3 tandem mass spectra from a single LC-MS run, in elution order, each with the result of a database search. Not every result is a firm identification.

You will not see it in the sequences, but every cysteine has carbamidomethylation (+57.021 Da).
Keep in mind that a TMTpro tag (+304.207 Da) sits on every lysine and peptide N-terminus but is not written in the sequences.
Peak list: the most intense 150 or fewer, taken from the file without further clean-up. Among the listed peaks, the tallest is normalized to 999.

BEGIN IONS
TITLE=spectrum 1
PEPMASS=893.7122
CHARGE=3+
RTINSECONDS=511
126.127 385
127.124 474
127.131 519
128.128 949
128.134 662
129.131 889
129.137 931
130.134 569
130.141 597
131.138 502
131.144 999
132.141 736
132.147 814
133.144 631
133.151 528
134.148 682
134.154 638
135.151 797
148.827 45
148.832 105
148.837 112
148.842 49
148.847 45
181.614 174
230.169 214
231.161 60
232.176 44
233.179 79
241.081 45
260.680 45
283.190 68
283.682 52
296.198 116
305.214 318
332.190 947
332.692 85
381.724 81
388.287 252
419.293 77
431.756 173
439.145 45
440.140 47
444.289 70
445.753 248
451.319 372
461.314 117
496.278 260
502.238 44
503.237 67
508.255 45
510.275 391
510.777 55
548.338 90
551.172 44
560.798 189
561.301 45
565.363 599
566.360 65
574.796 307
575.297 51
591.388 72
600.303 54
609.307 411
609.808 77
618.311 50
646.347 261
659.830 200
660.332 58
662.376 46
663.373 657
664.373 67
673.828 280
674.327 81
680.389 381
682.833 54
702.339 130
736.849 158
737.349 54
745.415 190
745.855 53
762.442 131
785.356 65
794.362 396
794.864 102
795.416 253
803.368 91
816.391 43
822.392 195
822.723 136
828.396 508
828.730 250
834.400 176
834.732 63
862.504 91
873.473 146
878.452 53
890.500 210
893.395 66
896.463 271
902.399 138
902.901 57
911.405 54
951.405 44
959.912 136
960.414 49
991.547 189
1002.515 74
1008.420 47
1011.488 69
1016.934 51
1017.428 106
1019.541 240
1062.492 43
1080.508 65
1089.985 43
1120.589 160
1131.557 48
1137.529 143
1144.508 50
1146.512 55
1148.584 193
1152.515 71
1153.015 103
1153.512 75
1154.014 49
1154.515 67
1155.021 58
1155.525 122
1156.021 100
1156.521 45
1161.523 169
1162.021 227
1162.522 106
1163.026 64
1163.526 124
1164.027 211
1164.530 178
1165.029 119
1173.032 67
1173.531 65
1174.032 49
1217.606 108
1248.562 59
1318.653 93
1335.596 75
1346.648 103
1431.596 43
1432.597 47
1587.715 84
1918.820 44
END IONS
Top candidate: RSDVQEES(ph)EGS(ph)DTDDNK (75%); else RSDVQEES(ph)EGSDT(ph)DDNK (25%)
Positional isomers that this scan does not fully resolve.
Species: Homo sapiens
Assigned peaks (best match):
* 451.319 = y1
* 565.363 = y2
* 680.389 = y3
* 795.416 = y4
* 896.463 = y5
* 1011.488 = y6
* 461.314 = b1
* 231.161 = b1++
* 663.373 = b3
* 332.190 = b3++
* 762.442 = b4
* 381.724 = b4++
* 890.500 = b5
* 445.753 = b5++
* 1019.541 = b6
* 510.275 = b6++
* 1148.584 = b7
* 574.796 = b7++
* 662.376 = y3-H2O
* 878.452 = y5-H2O
* 1080.508 = y7-H3PO4
* 1137.529 = y8-H3PO4
* 646.347 = b3-NH3
* 745.415 = b4-NH3
* 873.473 = b5-NH3
* 1002.515 = b6-NH3
* 1131.557 = b7-NH3
* 1217.606 = b8-H3PO4
* 609.307 = b8-H3PO4++
* 1346.648 = b9-H3PO4
* 673.828 = b9-H3PO4++
* 702.339 = b10-H3PO4++
* 862.504 = a5
* 991.547 = a6
* 1120.589 = a7
* 305.214 = cleaved tag
* 126.127 = tag reporter
* 127.124 = tag reporter
* 127.131 = tag reporter
* 128.128 = tag reporter
* 128.134 = tag reporter
* 129.131 = tag reporter
* 129.137 = tag reporter
* 130.134 = tag reporter
* 130.141 = tag reporter
* 131.138 = tag reporter
* 131.144 = tag reporter
* 132.141 = tag reporter
* 132.147 = tag reporter
* 133.144 = tag reporter
* 133.151 = tag reporter
* 134.148 = tag reporter
* 134.154 = tag reporter
* 135.151 = tag reporter
* 332.692 = b3++ isotope
* 510.777 = b6++ isotope
* 575.297 = b7++ isotope
* 609.808 = b8-H3PO4++ isotope
* 664.373 = b3 isotope
* 674.327 = b9-H3PO4++ isotope

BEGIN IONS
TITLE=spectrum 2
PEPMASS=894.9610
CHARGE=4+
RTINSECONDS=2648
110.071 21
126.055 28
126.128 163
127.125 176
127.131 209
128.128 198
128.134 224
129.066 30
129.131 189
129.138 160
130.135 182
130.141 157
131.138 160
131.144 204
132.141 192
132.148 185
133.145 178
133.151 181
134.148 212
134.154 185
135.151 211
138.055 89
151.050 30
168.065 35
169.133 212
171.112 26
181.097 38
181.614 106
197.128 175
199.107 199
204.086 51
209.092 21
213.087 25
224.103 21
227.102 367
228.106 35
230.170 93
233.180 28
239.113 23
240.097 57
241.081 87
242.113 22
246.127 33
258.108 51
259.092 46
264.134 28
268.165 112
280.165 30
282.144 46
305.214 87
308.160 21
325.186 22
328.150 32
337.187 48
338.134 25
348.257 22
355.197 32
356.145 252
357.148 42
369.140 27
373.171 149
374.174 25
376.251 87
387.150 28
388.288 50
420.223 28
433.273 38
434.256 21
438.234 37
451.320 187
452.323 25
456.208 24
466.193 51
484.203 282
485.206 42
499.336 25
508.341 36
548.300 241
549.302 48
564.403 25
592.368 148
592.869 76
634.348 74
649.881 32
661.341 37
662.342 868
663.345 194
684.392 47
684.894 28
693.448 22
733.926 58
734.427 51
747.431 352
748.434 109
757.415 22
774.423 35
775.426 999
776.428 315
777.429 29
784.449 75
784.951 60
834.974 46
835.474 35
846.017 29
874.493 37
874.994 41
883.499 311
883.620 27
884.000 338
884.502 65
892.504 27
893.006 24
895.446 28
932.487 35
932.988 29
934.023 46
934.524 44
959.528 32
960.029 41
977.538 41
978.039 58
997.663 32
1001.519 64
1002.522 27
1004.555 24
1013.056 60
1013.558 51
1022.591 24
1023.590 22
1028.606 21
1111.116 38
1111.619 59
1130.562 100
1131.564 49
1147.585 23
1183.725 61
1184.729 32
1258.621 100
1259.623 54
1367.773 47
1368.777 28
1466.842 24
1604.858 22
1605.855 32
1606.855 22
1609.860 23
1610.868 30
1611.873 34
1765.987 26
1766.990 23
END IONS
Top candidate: AGDNIPEEQPVASTPTTVS(ph)DGENKK (99%)
Elemental formula: C131[13C]21H250N33[15N]6O56P
Backbone bonds with an ion: 14 of 24
Species: Homo sapiens
Assigned peaks:
* 451.320 = y1
* 883.620 = y2
* 997.663 = y3
* 499.336 = y3++
* 1183.725 = y5
* 592.368 = y5++
* 649.881 = y6++
* 932.487 = y11++
* 376.251 = b1
* 433.273 = b2
* 548.300 = b3
* 662.342 = b4
* 775.426 = b5
* 1001.519 = b7
* 1130.562 = b8
* 1258.621 = b9
* 1367.773 = y7-H3PO4
* 684.392 = y7-H3PO4++
* 1466.842 = y8-H3PO4
* 733.926 = y8-H3PO4++
* 784.449 = y9-H3PO4++
* 834.974 = y10-H3PO4++
* 1765.987 = y11-H3PO4
* 883.499 = y11-H3PO4++
* 934.023 = y12-H3PO4++
* 977.538 = y13-H3PO4++
* 1013.056 = y14-H3PO4++
* 1111.116 = y16-H3PO4++
* 757.415 = b5-H2O
* 348.257 = a1
* 634.348 = a4
* 747.431 = a5
* 169.133 = int. PV-CO
* 171.112 = int. VA
* 181.097 = int. TP-H2O
* 197.128 = int. PV
* 199.107 = int. TP
* 209.092 = int. PE-H2O
* 227.102 = int. PE
* 240.097 = int. EQ-H2O
* 241.081 = int. EE-H2O
* 258.108 = int. EQ
* 259.092 = int. EE
* 268.165 = int. PVA
* 325.186 = int. NIP
* 338.134 = int. PEE-H2O
* 355.197 = int. PVAS
* 356.145 = int. PEE
* 369.140 = int. EEQ-H2O
* 387.150 = int. EEQ
* 484.203 = int. PEEQ
* 305.214 = cleaved tag
* 126.128 = tag reporter
* 127.125 = tag reporter
* 127.131 = tag reporter
* 128.128 = tag reporter
* 128.134 = tag reporter
* 129.131 = tag reporter
* 129.138 = tag reporter
* 130.135 = tag reporter
* 130.141 = tag reporter
* 131.138 = tag reporter
* 131.144 = tag reporter
* 132.141 = tag reporter
* 132.148 = tag reporter
* 133.145 = tag reporter
* 133.151 = tag reporter
* 134.148 = tag reporter
* 134.154 = tag reporter
* 135.151 = tag reporter
* 228.106 = int. PE isotope
* 357.148 = int. PEE isotope
* 452.323 = y1 isotope
* 485.206 = int. PEEQ isotope
* 549.302 = b3 isotope
* 592.869 = y5++ isotope
* 663.345 = b4 isotope
* 684.894 = y7-H3PO4++ isotope
* 734.427 = y8-H3PO4++ isotope
* 748.434 = a5 isotope
* 776.428 = b5 isotope
* 777.429 = b5 2nd isotope
* 784.951 = y9-H3PO4++ isotope
* 835.474 = y10-H3PO4++ isotope
* 884.000 = y11-H3PO4++ isotope
* 884.502 = y11-H3PO4++ 2nd isotope
* 932.988 = y11++ isotope
* 934.524 = y12-H3PO4++ isotope
* 978.039 = y13-H3PO4++ isotope
* 1002.522 = b7 isotope
* 1013.558 = y14-H3PO4++ isotope
* 1111.619 = y16-H3PO4++ isotope
* 1131.564 = b8 isotope
* 1184.729 = y5 isotope
* 1259.623 = b9 isotope
* 1368.777 = y7-H3PO4 isotope
* 1766.990 = y11-H3PO4 isotope

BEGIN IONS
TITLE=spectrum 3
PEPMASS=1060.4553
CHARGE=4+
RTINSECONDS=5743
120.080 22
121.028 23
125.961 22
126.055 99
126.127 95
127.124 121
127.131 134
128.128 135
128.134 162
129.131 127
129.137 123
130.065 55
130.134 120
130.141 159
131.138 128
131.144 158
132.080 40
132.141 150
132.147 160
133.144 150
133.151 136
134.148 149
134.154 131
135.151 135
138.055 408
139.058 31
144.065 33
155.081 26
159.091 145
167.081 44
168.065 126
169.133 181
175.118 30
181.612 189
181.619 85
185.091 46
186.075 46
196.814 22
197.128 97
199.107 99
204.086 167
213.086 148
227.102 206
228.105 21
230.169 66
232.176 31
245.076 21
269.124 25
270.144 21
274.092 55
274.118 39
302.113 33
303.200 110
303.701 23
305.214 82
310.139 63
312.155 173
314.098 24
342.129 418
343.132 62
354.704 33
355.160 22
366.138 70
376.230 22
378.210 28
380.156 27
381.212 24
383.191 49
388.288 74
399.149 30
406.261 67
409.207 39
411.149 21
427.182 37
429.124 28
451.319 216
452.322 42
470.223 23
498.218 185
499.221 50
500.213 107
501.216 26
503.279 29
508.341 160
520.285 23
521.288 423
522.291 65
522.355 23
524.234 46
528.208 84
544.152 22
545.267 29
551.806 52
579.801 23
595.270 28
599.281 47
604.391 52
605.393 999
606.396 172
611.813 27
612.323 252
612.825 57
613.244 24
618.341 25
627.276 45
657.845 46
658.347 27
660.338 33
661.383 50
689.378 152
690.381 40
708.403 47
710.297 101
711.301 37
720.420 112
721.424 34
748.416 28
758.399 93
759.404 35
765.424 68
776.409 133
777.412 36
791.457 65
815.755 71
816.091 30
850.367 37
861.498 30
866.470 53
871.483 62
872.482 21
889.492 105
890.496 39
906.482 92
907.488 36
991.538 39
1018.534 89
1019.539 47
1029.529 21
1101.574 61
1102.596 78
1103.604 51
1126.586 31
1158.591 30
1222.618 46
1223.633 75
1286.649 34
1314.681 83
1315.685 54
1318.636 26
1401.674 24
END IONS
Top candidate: TDPASLET(ph)GQDS(ph)EDDSGEPEDWVPDPVDADPGK (50%); else TDPASLET(ph)GQDSEDDS(ph)GEPEDWVPDPVDADPGK (45%)
Positional isomers that this scan does not fully resolve.
Species: Homo sapiens
Assigned peaks (best match):
* 451.319 = y1
* 508.341 = y2
* 605.393 = y3
* 303.200 = y3++
* 720.420 = y4
* 791.457 = y5
* 906.482 = y6
* 503.279 = y7++
* 1102.596 = y8
* 551.806 = y8++
* 1314.681 = y10
* 657.845 = y10++
* 406.261 = b1
* 521.288 = b2
* 618.341 = b3
* 689.378 = b4
* 776.409 = b5
* 889.492 = b6
* 1018.534 = b7
* 758.399 = b5-H2O
* 871.483 = b6-H2O
* 1101.574 = b8-H3PO4
* 1158.591 = b9-H3PO4
* 1286.649 = b10-H3PO4
* 1401.674 = b11-H3PO4
* 661.383 = a4
* 748.416 = a5
* 861.498 = a6
* 310.139 = int. PDP
* 312.155 = int. VPD
* 342.129 = int. PED
* 383.191 = int. PVDA
* 399.149 = int. DADP
* 409.207 = int. VPDP
* 427.182 = int. DPVD
* 498.218 = int. PVDAD
* 524.234 = int. PDPVD
* 528.208 = int. PEDW
* 595.270 = int. PDPVDA
* 627.276 = int. PEDWV
* 159.091 = imm. W
* 305.214 = cleaved tag
* 126.127 = tag reporter
* 127.124 = tag reporter
* 127.131 = tag reporter
* 128.128 = tag reporter
* 128.134 = tag reporter
* 129.131 = tag reporter
* 129.137 = tag reporter
* 130.134 = tag reporter
* 130.141 = tag reporter
* 131.138 = tag reporter
* 131.144 = tag reporter
* 132.141 = tag reporter
* 132.147 = tag reporter
* 133.144 = tag reporter
* 133.151 = tag reporter
* 134.148 = tag reporter
* 134.154 = tag reporter
* 135.151 = tag reporter
* 303.701 = y3++ isotope
* 343.132 = int. PED isotope
* 452.322 = y1 isotope
* 499.221 = int. PVDAD isotope
* 522.291 = b2 isotope
* 606.396 = y3 isotope
* 658.347 = y10++ isotope
* 690.381 = b4 isotope
* 721.424 = y4 isotope
* 759.404 = b5-H2O isotope
* 777.412 = b5 isotope
* 872.482 = b6-H2O isotope
* 890.496 = b6 isotope
* 907.488 = y6 isotope
* 1019.539 = b7 isotope
* 1103.604 = y8 isotope
* 1315.685 = y10 isotope

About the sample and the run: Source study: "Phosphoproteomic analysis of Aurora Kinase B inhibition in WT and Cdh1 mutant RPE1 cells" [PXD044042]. Sample species: Homo sapiens. The study asks how inhibition of Aurora kinase B with barasertib changes protein phosphorylation in wild-type and Cdh1 mutant RPE1 cells. Conditions were multiplexed with TMT16 labelling, and phosphopeptides were enriched and analysed; both runs hold the pooled labelled mix. Experimental condition: strain: RPE1; material: cells; tmt mix: wild type and Cdh1 mutant, barasertib and untreated. Proteins were proteolysed with trypsin. Spectra were acquired by HCD fragmentation; the instrument was Orbitrap Eclipse.